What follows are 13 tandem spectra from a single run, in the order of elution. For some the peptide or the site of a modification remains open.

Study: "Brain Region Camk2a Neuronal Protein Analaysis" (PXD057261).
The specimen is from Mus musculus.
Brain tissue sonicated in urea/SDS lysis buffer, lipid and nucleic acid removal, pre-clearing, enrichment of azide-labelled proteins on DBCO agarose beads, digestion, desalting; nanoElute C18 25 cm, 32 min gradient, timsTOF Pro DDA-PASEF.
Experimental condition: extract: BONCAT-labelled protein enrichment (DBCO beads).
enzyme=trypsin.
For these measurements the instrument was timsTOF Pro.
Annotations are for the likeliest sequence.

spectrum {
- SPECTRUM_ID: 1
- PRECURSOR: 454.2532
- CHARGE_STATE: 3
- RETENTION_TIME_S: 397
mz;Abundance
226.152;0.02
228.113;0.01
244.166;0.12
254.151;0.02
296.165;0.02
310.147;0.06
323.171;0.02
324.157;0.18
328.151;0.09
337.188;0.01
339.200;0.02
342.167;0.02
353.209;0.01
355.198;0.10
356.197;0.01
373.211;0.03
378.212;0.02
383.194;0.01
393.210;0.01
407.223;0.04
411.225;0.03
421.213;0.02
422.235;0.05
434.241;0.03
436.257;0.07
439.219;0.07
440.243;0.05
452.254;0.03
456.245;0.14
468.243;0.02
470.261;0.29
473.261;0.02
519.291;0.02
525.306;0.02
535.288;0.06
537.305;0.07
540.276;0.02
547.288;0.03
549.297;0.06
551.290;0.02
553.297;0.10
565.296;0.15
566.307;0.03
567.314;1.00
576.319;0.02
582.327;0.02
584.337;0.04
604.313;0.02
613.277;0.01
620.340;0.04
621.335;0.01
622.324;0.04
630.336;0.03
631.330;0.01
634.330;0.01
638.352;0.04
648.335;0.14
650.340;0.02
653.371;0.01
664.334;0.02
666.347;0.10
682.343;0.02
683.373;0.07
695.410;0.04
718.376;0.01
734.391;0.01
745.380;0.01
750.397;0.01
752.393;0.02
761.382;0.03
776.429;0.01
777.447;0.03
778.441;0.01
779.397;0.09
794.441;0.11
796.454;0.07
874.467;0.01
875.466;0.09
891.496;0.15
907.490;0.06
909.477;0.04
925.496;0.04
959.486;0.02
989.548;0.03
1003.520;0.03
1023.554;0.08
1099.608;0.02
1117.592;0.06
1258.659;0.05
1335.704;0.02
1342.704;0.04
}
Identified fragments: 567.314 [y5], 470.261 [y4], 324.157 [internal-PPE], 565.296 [b5], 891.496 [b8], 456.245 [internal-KPET], 648.335 [b6-18], 244.166 [y2], 794.441 [b7], 553.297 [internal-PETKP], 666.347 [b6], 355.198 [y3-18], 328.151 [internal-PET], 796.454 [y7], 436.257 [b4], 537.305 [a5], 1117.592 [b10], 549.297 [y5-18], 907.490 [y8-18], 638.352 [a6], 925.496 [y8], 695.410 [y6], 547.288 [b5-18], 373.211 [y3], 452.254 [y4-18], 339.200 [b3], 778.441 [y7-18], 776.429 [b7-18], 874.467 [b8-17]
Best hit: [-18.0106]-EVKPETKPPEPK
Probability: 70%

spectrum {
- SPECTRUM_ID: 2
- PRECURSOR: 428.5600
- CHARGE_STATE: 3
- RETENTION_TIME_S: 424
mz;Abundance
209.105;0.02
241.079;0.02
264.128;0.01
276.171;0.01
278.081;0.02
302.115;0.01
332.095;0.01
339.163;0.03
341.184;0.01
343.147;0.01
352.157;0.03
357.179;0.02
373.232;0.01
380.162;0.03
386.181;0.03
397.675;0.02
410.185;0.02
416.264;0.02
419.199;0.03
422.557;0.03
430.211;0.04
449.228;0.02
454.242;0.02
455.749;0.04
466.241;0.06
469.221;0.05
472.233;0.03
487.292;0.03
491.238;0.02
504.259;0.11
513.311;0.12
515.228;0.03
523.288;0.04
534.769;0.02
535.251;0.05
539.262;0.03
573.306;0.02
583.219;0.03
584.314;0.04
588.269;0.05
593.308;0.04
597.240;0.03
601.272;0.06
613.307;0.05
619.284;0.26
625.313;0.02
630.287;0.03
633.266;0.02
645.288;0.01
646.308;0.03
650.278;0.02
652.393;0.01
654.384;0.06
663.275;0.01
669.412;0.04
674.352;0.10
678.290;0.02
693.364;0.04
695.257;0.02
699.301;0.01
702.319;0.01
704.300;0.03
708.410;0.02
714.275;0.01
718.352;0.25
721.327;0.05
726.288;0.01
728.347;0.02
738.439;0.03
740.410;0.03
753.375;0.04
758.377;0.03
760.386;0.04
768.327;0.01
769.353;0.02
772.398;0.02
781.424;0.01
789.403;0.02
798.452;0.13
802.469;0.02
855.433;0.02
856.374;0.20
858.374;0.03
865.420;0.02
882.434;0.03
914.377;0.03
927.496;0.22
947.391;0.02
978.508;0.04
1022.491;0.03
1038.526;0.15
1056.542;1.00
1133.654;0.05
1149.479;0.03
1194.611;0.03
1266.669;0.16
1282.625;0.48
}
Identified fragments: 1056.542 [y8], 927.496 [y7], 1038.526 [y8-18], 798.452 [y6], 513.311 [y4], 669.412 [y5], 584.314 [y9-17^2+], 422.557 [parent-18^3+], 386.181 [b6^2+], 597.240 [b5-18], 339.163 [b3-18], 416.264 [y3], 357.179 [b3], 652.393 [y5-17], 781.424 [y6-17]
Best hit: [+27.9949]-AKEEERPQIR
Probability: 85%
Taxon: Mus musculus

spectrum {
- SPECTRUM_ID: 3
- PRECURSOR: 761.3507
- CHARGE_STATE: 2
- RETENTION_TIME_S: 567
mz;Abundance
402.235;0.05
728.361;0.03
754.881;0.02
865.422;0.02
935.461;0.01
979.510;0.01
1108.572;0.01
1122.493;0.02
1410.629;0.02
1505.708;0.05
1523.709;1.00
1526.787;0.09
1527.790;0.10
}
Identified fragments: 728.361 [y6], 865.422 [y7]
Best hit: [+27.9949]-EEQELHDIHSTR
Probability: 35%

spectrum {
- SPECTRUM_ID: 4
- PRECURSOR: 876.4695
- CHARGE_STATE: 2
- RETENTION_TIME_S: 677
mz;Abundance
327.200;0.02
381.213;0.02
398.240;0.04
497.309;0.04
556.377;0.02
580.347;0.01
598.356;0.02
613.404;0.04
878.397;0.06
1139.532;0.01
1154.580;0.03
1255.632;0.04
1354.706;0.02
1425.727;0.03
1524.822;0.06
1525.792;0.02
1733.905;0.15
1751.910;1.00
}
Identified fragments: 1524.822 [y16], 398.240 [b4], 1255.632 [y13], 613.404 [y6], 497.309 [b5], 1154.580 [y12], 1425.727 [y15], 1354.706 [y14], 381.213 [b4-17], 598.356 [b6], 556.377 [y5], 327.200 [b3], 580.347 [b6-18], 1139.532 [b12]
Best hit: QVVAVTGD[-18.0106]GTNDGPALKK
Probability: 15%
Not ruled out: QVVAVTGDGTND[-18.0106]GPALKK, 15%; QVVAVTGDGT[-18.0106]NDGPALKK, 10%

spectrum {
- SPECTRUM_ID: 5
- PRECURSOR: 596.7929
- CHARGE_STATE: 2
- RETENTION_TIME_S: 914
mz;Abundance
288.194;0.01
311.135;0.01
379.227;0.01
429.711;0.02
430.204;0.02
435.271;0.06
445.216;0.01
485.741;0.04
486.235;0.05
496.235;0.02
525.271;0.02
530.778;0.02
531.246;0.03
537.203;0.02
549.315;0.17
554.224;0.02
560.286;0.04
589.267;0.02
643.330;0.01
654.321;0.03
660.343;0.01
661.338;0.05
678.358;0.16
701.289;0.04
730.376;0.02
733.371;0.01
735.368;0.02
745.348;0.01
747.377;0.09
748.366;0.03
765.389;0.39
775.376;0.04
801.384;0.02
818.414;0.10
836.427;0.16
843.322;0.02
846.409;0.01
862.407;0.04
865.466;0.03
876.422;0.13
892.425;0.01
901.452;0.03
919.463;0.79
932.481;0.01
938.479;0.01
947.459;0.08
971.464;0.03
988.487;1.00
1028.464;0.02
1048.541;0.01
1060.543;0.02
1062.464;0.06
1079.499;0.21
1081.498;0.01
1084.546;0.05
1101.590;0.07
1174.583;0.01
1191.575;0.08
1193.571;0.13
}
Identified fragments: no ion series assigned
Best hit: not identified

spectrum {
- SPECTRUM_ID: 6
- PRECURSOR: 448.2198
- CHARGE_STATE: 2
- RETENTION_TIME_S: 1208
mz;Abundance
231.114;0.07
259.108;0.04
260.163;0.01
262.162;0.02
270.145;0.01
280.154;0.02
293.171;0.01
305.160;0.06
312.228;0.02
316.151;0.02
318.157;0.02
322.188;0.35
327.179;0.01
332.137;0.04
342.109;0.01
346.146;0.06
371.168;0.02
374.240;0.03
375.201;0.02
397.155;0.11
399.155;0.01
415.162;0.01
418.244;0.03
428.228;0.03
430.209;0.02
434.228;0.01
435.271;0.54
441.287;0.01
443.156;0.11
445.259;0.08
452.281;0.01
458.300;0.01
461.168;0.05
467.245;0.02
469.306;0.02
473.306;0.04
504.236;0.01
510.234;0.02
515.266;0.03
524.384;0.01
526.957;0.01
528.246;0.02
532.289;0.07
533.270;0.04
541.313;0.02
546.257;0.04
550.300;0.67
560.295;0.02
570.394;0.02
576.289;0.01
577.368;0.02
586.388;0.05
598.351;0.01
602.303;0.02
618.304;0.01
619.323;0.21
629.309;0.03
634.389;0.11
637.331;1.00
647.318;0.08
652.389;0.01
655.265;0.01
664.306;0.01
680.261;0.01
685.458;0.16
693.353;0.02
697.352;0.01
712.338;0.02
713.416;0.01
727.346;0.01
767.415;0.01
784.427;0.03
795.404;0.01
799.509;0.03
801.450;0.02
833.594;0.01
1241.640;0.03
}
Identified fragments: 637.331 [y5], 550.300 [y4], 435.271 [y3], 322.188 [y2], 619.323 [y5-18], 443.156 [b4-18], 532.289 [y4-18], 231.114 [a2], 305.160 [y2-17], 461.168 [b4], 259.108 [b2], 533.270 [y4-17], 418.244 [y3-17], 316.151 [internal-SDI]
Best hit: [-18.0106]-EFSDIFR
Probability: 75%

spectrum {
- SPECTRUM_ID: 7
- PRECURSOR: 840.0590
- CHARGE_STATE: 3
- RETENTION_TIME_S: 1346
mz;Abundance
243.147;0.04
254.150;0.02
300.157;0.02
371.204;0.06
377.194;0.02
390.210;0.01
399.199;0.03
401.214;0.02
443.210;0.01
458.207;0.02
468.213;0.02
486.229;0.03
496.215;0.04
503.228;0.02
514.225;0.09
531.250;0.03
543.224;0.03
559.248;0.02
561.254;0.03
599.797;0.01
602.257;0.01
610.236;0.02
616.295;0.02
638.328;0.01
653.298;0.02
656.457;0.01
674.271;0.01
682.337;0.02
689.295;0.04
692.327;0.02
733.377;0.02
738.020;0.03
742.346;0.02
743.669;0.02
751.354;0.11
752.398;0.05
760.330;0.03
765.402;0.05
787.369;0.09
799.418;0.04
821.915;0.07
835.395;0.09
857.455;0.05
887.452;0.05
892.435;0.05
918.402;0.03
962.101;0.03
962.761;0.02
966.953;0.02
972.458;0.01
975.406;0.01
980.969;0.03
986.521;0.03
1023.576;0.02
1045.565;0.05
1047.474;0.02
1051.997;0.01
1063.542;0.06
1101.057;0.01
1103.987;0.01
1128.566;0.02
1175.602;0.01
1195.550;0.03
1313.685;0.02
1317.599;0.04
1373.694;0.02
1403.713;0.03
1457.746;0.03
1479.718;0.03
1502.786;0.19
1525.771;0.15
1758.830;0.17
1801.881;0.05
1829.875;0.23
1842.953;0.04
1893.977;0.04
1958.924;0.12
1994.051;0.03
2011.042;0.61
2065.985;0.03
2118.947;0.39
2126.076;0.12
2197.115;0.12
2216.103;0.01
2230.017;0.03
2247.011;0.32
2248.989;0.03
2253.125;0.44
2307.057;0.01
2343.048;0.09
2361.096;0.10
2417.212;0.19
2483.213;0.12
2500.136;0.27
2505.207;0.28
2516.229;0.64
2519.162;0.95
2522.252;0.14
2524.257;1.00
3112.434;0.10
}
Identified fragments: 2118.947 [y18], 2247.011 [y19], 1829.875 [y16], 1758.830 [y15], 1958.924 [y17], 751.354 [y12^2+], 787.369 [y20^3+], 2343.048 [y20-17], 689.295 [b6], 760.330 [b7], 918.402 [b9], 543.224 [b5-17], 742.346 [y12-18^2+], 254.150 [b3-18]
Best hit: GTLQC[+57.0215]EASAVPSAEFQW[+3.9949]FKDDK
Probability: 25%

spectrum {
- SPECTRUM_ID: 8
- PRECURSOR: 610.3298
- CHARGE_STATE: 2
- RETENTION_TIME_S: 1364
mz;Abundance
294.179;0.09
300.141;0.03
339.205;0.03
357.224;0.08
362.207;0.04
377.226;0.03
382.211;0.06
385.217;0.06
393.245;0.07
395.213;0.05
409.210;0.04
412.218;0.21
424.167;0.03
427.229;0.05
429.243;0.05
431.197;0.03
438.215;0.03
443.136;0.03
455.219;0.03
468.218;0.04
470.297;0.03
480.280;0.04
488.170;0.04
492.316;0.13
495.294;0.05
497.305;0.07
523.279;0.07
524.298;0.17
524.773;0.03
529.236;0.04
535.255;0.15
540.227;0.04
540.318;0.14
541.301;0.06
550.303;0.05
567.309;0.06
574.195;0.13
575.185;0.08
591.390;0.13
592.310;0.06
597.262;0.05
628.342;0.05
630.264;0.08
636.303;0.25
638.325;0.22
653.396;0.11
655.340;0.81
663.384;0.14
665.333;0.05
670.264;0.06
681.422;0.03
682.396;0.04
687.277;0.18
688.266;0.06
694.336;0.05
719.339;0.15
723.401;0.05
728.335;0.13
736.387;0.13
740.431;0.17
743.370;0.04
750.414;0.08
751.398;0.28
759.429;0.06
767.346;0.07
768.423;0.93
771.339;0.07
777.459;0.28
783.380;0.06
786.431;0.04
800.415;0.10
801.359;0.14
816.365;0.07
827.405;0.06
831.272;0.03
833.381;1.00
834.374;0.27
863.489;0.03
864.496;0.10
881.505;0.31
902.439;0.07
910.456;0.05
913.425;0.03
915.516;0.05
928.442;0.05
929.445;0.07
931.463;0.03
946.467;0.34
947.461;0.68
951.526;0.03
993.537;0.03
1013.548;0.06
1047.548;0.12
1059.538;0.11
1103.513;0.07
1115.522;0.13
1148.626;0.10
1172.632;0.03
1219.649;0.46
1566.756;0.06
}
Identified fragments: 1219.649 [parent], 777.459 [y6], 591.390 [y5], 728.335 [b7], 492.316 [y4], 1047.548 [y9], 864.496 [y7], 1148.626 [y10], 294.179 [y2], 393.245 [y3], 827.405 [b8], 915.516 [y8-18]
Best hit: ATNS[-18.0106]SWVVVFK
Probability: 30%
Not ruled out: AT[-18.0106]NSSWVVVFK, 10%

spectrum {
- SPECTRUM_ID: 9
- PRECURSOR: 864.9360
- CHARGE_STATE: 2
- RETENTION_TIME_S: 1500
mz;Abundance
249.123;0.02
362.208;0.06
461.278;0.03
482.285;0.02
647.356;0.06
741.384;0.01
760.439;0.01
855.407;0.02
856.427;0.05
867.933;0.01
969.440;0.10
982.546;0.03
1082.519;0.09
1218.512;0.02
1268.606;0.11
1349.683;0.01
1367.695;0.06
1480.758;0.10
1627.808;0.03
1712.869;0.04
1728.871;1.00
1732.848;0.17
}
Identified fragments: 1728.871 [parent], 1268.606 [y9], 969.440 [y7], 1480.758 [y11], 1082.519 [y8], 647.356 [b5], 362.208 [b3], 856.427 [parent-17^2+], 461.278 [b4], 1627.808 [y12], 249.123 [b2], 855.407 [y6], 482.285 [y3], 760.439 [b6]
Best hit: TFLVWINEEDH[+57.0215]LR
Probability: 70%

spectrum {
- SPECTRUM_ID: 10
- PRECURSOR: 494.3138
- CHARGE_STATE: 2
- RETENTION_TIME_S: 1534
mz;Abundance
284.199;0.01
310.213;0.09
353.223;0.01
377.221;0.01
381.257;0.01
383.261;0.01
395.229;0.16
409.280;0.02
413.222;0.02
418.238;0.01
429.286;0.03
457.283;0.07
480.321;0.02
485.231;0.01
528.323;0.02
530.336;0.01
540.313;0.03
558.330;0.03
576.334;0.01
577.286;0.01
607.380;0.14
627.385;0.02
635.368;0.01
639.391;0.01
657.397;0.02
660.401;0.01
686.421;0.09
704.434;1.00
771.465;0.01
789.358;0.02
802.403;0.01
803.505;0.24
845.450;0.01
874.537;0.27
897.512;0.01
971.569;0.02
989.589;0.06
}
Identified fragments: 704.434 [y6], 874.537 [y8], 803.505 [y7], 395.229 [y3], 607.380 [y5], 310.213 [internal-VPL], 686.421 [y6-18], 457.283 [internal-PLVF], 558.330 [internal-PLVFT], 409.280 [internal-VPLV], 377.221 [y3-18], 284.199 [b3], 381.257 [b4]
Best hit: IAVPLVFTK
Probability: 99%
Taxon: Mus musculus | Peptide ends: one end was not made by the enzyme

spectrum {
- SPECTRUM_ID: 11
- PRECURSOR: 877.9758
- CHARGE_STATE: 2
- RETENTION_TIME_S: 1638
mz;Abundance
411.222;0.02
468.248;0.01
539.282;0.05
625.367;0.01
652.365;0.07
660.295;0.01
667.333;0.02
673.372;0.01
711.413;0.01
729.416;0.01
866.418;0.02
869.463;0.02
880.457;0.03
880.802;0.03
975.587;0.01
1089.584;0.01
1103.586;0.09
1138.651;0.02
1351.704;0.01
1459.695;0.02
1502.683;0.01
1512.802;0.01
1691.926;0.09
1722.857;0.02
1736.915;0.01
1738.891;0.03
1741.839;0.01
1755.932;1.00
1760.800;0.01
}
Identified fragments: 1103.586 [y9], 652.365 [b7], 539.282 [b6], 411.222 [b4], 869.463 [parent-17^2+], 729.416 [y6], 468.248 [b5], 711.413 [y6-18]
Best hit: PLAEGALPYNLAELQR
Probability: 90%
Taxon: Mus musculus | Peptide ends: one end was not made by the enzyme

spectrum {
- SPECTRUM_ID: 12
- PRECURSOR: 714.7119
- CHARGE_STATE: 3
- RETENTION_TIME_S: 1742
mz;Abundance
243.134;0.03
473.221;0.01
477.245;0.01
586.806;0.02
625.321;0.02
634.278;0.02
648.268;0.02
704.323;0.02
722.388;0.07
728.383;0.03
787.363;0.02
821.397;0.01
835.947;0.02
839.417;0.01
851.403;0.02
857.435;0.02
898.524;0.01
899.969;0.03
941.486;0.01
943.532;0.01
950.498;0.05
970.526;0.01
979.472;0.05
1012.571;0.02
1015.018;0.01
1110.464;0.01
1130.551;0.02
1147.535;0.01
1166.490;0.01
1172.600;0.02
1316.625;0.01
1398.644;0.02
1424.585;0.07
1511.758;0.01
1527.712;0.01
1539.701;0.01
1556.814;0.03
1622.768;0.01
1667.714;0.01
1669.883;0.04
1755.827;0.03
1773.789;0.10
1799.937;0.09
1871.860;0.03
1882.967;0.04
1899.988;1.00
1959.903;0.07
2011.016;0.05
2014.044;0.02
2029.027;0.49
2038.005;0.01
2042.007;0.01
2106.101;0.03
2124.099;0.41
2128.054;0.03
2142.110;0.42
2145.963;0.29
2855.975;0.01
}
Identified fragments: 1899.988 [y16], 2029.027 [y17], 2142.110 [parent], 2011.016 [y17-18], 950.498 [y16^2+], 1669.883 [y14], 1882.967 [y16-17], 899.969 [y15^2+], 1556.814 [y13], 243.134 [b2], 1012.571 [y9], 857.435 [b7], 586.806 [y10^2+], 1172.600 [y10], 1130.551 [b9], 473.221 [b4], 477.245 [b8-17^2+], 1015.018 [y17^2+], 1622.768 [b14-18], 970.526 [b8], 941.486 [y16-18^2+], 839.417 [b7-18], 898.524 [y8]
Best hit: IETELRDIC[+57.0215]ND[-18.0106]VLSLLEK
Probability: 40%
Not ruled out: IETELRDIC[+57.0215]NDVLS[-18.0106]LLEK, 30%; IETELRDIC[+57.0215]NDVLSLLE[-18.0106]K, 15%
Taxon: Mus musculus

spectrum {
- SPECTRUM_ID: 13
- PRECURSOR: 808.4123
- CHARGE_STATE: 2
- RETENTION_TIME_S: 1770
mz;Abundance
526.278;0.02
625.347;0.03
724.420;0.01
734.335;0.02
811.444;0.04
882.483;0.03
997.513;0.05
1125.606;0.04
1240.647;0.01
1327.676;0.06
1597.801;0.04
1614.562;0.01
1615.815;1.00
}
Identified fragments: 1615.815 [parent], 1327.676 [y12], 997.513 [y9], 1125.606 [y10], 811.444 [y7], 882.483 [y8], 625.347 [y5], 734.335 [b6], 526.278 [y4], 724.420 [y6], 1240.647 [y11]
Best hit: [+27.9949]-FISDKDASVVGFFR
Probability: 85%
Taxon: Mus musculus